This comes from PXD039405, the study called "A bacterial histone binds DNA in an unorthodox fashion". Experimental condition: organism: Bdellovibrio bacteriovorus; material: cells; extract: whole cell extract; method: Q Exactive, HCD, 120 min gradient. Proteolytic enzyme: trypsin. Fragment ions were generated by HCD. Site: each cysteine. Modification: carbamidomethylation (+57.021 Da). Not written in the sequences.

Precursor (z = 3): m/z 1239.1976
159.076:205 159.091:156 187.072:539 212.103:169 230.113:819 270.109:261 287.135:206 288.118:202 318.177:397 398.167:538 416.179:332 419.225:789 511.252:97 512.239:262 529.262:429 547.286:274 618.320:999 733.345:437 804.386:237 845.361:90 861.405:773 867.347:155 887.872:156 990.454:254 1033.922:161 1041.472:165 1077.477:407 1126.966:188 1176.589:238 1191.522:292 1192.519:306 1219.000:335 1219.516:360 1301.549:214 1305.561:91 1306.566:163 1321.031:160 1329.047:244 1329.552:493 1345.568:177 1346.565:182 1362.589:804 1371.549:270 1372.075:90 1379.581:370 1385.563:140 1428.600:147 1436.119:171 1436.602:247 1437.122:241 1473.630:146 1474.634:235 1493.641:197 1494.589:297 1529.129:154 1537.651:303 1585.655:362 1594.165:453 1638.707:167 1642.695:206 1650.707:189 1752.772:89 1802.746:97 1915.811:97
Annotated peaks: y3 +GNK (318.177) | y4 +T (419.225) | y5 +Q (547.286) | y6 +A (618.320) | y7 +D (733.345) | y8 +A (804.386) | y9 +G (861.405) | y10 +E (990.454) | y11 +S (1077.477) | y12 +N (1191.522) | y13 +N (1305.561) | y14 +G (1362.589) | y22(2+) (1219.000) | y24(2+) +GY (1329.047) | y25(2+) +T (1379.581) | y26(2+) +L (1436.119) | y27(2+) +D (1493.641) | y29(2+) +NS (1594.165) | b2 +GE (187.072) | b3 +T (288.118) | b4 +Q (416.179) | b5 +I (529.262) | b8 +NSD (845.361) | y14-NH3 (1345.568) | y15-NH3 (1473.630) | y29-NH3(2+) (1585.655) | b3-H2O (270.109) | b4-H2O (398.167) | b5-H2O (511.252) | b5-NH3 (512.239) | b10-H2O (1041.472) | a2 (159.076) | internal TQ-H2O (212.103) | internal TQ (230.113) | internal QTG (287.135) | imm. W (159.091) | y12 iso1 (1192.519) | y24(2+) iso1 (1329.552) | y14-NH3 iso1 (1346.565) | y15-NH3 iso1 (1474.634)
Proposed sequence: GETQINSDLTGYGQWEYNFQGNNSEGADAQTGNK with a sodium ion in place of a proton (+21.982 Da); the site is not settled [highly likely, 90%]
Protein: Outer membrane porin F (ompF, P02931); Organism: Escherichia coli; Measured neutral mass: 3714.571 Da